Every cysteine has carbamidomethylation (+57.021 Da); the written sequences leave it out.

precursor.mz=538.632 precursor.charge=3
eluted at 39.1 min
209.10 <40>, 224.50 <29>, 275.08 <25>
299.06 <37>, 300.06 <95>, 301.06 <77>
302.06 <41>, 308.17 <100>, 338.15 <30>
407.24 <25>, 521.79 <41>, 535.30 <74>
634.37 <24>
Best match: VAHVQVGNNLEHALL
Assignment confidence: 80%
Assignments:
ion	m/z
b(3)	308.17
b(5)	535.30
int EHA	338.15
b(4)	407.24
b(6)	634.37

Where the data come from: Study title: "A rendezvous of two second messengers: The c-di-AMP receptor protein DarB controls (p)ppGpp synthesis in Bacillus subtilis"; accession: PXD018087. Sample species: Bacillus subtilis subsp. subtilis str. 168. Sample details: strain: 168; material: affinity pull-down eluate; extract: SDS-PAGE gel band, in-gel trypsin digest. Digestion: trypsin. Ion dissociation was performed by HCD.